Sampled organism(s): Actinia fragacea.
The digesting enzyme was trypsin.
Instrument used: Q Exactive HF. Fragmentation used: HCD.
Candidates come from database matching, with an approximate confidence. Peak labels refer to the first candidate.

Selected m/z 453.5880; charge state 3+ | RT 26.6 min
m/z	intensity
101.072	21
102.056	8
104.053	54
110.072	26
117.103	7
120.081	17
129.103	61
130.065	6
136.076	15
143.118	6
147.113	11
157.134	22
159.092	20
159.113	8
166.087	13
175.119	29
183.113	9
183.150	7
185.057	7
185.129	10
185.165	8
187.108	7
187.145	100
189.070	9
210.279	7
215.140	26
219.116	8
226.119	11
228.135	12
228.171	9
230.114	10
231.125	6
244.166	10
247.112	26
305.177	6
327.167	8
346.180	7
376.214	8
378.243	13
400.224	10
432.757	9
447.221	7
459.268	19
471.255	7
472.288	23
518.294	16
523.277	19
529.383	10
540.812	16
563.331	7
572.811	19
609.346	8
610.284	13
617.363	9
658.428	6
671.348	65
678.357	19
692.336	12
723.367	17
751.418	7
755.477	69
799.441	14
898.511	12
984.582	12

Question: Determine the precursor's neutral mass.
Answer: 1357.742 Da, calculated as (m/z − 1.00728) × 3.

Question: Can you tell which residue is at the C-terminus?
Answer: R = arginine.

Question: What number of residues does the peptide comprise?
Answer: 12 residues long.

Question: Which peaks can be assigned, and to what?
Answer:
175.12	y1
459.27	y4
671.35	y6
799.44	y7
400.22	y7^2
898.51	y8
523.28	y9^2
572.81	y10^2
215.14	b2
540.81	y10-CH4SO^2
187.15	a2
346.18	internal VM[+15.9949]V
101.07	Q immonium
104.05	M immonium

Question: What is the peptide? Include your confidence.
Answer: {"TLVM[+15.9949]VKPDGVQR": "firm"}

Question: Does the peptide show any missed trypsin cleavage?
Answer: No missed sites.

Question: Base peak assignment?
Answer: The ion a2 accounts for m/z 187.145: the first 2 residues (TL), charge 1+, minus CO.